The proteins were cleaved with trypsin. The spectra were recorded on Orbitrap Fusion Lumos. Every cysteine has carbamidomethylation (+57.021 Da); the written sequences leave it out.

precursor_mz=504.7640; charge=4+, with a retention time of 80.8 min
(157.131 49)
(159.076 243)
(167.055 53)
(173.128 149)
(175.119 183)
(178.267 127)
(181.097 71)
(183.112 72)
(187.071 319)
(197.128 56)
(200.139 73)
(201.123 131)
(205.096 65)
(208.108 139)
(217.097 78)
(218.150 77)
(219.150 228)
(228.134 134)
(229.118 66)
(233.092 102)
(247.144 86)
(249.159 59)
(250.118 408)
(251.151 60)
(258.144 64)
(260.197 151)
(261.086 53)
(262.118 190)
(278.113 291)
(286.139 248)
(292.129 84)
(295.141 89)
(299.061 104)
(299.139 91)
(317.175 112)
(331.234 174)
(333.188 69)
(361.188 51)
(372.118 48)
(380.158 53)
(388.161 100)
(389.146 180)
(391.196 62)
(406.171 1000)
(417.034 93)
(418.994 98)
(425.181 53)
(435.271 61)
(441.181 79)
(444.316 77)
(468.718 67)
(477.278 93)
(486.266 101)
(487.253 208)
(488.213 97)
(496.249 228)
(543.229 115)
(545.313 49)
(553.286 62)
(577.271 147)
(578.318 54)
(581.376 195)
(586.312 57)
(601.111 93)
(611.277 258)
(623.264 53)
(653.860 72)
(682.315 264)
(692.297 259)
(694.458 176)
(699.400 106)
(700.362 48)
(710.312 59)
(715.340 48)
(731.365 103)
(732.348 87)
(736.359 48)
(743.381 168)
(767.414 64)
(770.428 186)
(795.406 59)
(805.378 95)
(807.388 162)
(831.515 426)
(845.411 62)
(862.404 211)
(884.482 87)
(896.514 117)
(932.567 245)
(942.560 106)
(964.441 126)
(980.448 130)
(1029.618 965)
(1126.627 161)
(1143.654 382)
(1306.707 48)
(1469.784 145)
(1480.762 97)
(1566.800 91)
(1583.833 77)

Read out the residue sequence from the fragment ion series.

Precursor neutral mass is 2015.027 Da (m/z 504.7640, charge state 4+).

y ions: C-terminus first, starting mass water plus a proton (19.018):
y2 260.197: +241.179 = a gap (could be K + L/I, in either order)
y3 331.234: +71.037 = A
y4 444.316: +113.082 = L/I
y5 581.376: +137.060 = H
y6 694.458: +113.082 = L/I
y7 831.515: +137.057 = H
y8 932.567: +101.052 = T
y9 1029.618: +97.051 = P
y10 1143.654: +114.036 = N
y11 1306.707: +163.053 = Y
y12 1469.784: +163.077 = Y
y13 1583.833: +114.049 = N
MH+ - last y ion: 432.20 = residues not identified by this step

b ladder from the N-terminus, baseline proton = 1.007:
b? 187.071: +186.064 = a gap (could be W, or A + D, or E + G, in either order)
b? 286.139: +99.068 = V
b? 710.312: +424.173 = residues not identified by this step

Joining the ladders at b 286.139 and y 1583.833: 147.07 = F

From these steps alone: <186.064>VFNYYNPTHLHLA<241.179>. Any L could be I.

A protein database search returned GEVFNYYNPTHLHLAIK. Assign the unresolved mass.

GE accounts for the 186.064 gap (calc. 186.064).
IK accounts for the 241.179 gap (calc. 241.179).
Calculated mass 2015.026 Da; observed 2015.027 Da.

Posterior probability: 99%
Peak assignments: {"y2": 260.197, "y3": 331.234, "y4": 444.316, "y5": 581.376, "y6": 694.458, "y7": 831.515, "y8": 932.567, "y9": 1029.618, "y10": 1143.654, "y11": 1306.707, "y11(2+)": 653.860, "y12": 1469.784, "y13": 1583.833, "b2": 187.071, "b3": 286.139, "b6": 710.312, "y10-NH3": 1126.627, "y13-NH3": 1566.800, "b6-H2O": 692.297, "a2": 159.076, "a3": 258.144, "a6": 682.315, "VFN internal": 361.188, "FNY internal": 425.181, "LHLA internal": 435.271, "PTHLH internal": 586.312}